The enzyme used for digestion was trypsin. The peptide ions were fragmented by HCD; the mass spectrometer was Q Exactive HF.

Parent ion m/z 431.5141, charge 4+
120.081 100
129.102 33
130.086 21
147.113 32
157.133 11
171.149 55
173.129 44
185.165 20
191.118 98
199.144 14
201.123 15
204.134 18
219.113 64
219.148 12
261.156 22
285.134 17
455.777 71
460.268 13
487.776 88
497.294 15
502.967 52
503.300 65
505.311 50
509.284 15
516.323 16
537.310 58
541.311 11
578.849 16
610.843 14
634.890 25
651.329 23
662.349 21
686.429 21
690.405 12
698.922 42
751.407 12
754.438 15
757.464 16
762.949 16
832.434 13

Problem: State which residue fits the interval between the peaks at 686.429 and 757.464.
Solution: Subtraction gives 71.035, which matches the residue mass of alanine (A) (71.037).

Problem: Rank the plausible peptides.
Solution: VVQQLRLEAGLNRVK
Est. probability: 99%
Runners-up: -

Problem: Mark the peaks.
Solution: 147.11 (y1); 516.32 (y4); 686.43 (y6); 757.46 (y7); 634.89 (y11(2+)); 698.92 (y12(2+)); 762.95 (y13(2+)); 199.14 (b2); 129.10 (y1-H2O); 130.09 (y1-NH3); 690.41 (y12-NH3(2+)); 754.44 (y13-NH3(2+)); 171.15 (a2)